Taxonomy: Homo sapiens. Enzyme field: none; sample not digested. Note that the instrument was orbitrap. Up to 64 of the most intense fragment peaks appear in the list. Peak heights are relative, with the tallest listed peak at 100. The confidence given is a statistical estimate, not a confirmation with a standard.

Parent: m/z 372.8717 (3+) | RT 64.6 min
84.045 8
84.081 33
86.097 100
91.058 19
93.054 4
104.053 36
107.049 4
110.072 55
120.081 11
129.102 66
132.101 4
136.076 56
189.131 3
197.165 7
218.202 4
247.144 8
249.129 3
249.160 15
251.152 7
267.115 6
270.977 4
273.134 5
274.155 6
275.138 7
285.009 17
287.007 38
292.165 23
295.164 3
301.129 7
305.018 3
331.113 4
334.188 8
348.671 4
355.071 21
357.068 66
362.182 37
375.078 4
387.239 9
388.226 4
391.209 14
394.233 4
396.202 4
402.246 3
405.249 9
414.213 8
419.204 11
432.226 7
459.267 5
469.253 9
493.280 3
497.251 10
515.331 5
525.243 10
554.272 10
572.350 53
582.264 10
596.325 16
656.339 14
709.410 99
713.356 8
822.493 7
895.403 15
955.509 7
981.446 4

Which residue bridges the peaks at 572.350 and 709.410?
The interval measures 137.060 and matches histidine (H), residue mass 137.059.

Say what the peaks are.
132.101 (y(1)) | 402.246 (y(3)) | 515.331 (y(4)) | 572.350 (y(5)) | 709.410 (y(6)) | 822.493 (y(7)) | 493.280 (y(8)^2) | 273.134 (b(4)^2) | 267.115 (a(2)) | 251.152 (internal-LH) | 414.213 (internal-YLH) | 86.097 (L/I immonium) | 104.053 (M immonium) | 110.072 (H immonium) | 136.076 (Y immonium)

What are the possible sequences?
* MYLHGLRNL | very strong

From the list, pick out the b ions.
b4.